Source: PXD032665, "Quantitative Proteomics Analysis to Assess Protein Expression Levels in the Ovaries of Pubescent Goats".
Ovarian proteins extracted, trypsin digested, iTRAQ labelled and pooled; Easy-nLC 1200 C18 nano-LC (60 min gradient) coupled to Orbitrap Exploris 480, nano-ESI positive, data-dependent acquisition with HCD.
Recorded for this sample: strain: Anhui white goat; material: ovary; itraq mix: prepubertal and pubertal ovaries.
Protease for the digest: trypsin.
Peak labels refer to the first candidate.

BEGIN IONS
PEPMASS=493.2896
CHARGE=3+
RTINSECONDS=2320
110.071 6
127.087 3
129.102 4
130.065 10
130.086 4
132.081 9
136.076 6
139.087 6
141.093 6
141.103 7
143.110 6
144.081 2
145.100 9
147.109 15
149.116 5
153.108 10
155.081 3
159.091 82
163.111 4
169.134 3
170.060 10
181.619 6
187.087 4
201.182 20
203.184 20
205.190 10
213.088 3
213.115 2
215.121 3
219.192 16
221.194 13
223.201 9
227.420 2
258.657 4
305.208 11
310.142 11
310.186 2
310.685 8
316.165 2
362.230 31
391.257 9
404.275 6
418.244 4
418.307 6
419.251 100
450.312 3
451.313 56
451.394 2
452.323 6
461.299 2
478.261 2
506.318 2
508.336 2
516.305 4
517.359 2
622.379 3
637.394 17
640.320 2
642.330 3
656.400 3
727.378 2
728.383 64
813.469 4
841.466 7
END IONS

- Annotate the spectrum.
  451.313 [y1 +K(itraq8)]; 637.394 [y2 +W]; 362.230 [b1 +(itraq8)-G]; 419.251 [b2 +G]; 516.305 [b3 +P]; 728.383 [b5 +PD]; 841.466 [b6 +L]; 310.685 [y2-NH3^2]; 391.257 [a2]; 813.469 [a6]; 127.087 [int GP-CO]; 155.081 [int GP]; 159.091 [immonium W]; 305.208 [intact tag]

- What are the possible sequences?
  (itraq8)-GGPPDLWK(itraq8)
Posterior probability: 0.99

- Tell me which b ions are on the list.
  b1, b2, b3, b5 and b6.

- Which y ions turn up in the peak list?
  y1 and y2.